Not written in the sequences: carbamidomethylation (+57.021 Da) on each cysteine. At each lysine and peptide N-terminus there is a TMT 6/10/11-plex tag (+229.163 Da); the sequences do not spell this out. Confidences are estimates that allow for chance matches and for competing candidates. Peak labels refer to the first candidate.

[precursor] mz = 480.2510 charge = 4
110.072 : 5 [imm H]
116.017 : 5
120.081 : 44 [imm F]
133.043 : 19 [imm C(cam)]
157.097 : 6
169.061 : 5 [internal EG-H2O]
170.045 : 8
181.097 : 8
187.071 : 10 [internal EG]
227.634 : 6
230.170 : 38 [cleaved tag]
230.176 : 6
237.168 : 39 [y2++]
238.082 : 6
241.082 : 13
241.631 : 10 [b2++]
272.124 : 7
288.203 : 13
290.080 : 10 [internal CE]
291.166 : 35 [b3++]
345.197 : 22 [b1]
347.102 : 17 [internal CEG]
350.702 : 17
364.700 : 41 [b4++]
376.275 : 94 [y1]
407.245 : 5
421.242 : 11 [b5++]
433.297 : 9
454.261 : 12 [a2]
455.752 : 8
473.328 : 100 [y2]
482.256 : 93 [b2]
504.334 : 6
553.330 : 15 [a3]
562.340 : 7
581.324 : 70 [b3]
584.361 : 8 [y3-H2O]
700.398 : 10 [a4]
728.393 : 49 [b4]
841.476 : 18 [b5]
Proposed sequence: DHVFLCEGEEPK
Estimated probability: 99%
Error: +2.1 ppm
Backbone bonds with an ion: 7 of 11
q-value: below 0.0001
Protein match: Jupiter microtubule associated homolog 2 (JPT2, Q9H910)
Precursor neutral mass: 1916.975 Da

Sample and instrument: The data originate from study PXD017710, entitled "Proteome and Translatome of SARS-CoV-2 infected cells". Sample: Homo sapiens. Sample details: run type: fraction series; material: cells; fraction: 2. Digested with trypsin. Fragment spectra were generated by HCD and measured on Q Exactive HF.